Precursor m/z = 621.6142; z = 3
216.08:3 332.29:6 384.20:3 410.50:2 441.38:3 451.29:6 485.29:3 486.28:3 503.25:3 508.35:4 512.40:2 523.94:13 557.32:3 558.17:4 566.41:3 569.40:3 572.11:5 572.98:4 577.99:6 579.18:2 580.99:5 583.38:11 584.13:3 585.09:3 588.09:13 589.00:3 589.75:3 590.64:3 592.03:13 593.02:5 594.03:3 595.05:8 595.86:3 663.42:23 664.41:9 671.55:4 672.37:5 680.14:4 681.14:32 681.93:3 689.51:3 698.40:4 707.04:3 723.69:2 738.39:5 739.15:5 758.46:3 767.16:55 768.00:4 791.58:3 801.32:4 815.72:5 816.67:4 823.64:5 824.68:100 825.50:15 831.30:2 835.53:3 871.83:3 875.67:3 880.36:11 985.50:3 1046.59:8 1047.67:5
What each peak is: 451.29 is y3 +YLR, 566.41 is y4 +D, 663.42 is y5 +P, 835.53 is y7 +GD, 1046.59 is y9 +PN, 523.94 is y9(2+), 588.09 is y10(2+) +K, 681.14 is y11(2+) +W, 738.39 is y12(2+) +D, 767.16 is y13(2+) +G, 824.68 is y14(2+) +D, 216.08 is b2 +NT, 503.25 is b5 +DGD, 707.04 is b13(2+), 592.03 is b11-H2O(2+), 664.41 is y5 M+1, 1047.67 is y9 M+1
Leading candidate: NTDGDWKPNGDPDYLR
Confidence in the match: 99%
Share of listed intensity explained: 60%
Bond coverage: 10 of 15
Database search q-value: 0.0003
Order taken from the database: N1-T2, P8-N9, G10-D11, Y14-R16

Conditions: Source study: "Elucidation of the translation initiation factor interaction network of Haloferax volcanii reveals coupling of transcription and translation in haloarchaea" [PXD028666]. Material from Haloferax volcanii was analysed. Sample details: material: cytoplasmic extract, nickel affinity eluate; extract: His6-tag co-affinity isolation, tryptic digest. Digestion was done with trypsin. Fragment spectra were generated by CID and measured on LTQ Orbitrap Velos. Fragment m/z values are accurate only to about 0.5.